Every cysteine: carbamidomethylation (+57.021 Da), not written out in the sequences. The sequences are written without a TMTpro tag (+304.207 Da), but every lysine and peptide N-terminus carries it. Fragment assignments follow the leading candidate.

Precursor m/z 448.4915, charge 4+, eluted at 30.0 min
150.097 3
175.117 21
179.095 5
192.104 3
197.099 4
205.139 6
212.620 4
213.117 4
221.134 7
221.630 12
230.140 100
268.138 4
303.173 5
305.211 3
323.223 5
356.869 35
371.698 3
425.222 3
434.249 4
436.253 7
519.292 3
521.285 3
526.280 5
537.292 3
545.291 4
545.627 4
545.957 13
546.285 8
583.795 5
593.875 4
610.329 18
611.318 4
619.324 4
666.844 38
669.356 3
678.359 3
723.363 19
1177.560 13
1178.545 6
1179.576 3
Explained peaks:
| m/z | ion |
|---|---|
| 175.117 | y1 |
| 230.140 | y3^2+ |
| 192.104 | y4^3+ |
| 371.698 | y6^2+ |
| 356.869 | y9^3+ |
| 678.359 | y12^2+ |
| 436.253 | b1 |
| 537.292 | b2 |
| 723.363 | b4 |
| 666.844 | b10^2+ |
| 221.630 | y3-NH3^2+ |
| 526.280 | y9-NH3^2+ |
| 583.795 | y10-NH3^2+ |
| 619.324 | y11-NH3^2+ |
| 669.356 | y12-H2O^2+ |
| 519.292 | b2-H2O |
| 305.211 | cleaved tag |
Candidates, best first:
  MTADGRLPADQRR	0.99
Modifications: only the fixed ones
Formula: C67[13C]7H128N24[15N]2O23S
Theoretical neutral mass: 1789.9542 Da
Precursor mass error: -9.6 ppm
Bonds covered: 7 of 12
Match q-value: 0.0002
Protein: Mitochondrial 2-oxoglutarate/malate carrier protein (SLC25A11, Q02978)
Protein positions: 147-159
Organism: Homo sapiens
Stretches of unproven order: A3-D4, G5-L7, P8-A9, Q11-R12

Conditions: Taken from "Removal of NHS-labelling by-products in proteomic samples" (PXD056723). Organisms in this study: Homo sapiens and Bos taurus. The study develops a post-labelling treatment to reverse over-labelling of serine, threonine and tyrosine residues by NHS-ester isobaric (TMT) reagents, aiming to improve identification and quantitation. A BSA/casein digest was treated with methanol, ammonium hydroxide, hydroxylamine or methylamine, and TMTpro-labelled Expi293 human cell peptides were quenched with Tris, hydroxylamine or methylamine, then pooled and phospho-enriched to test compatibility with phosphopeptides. Conditions of this sample: strain: Expi293; material: cell line tryptic peptides; treatment: Tris quench. Digestion of the proteins employed trypsin. Acquisition: HCD on Orbitrap Ascend.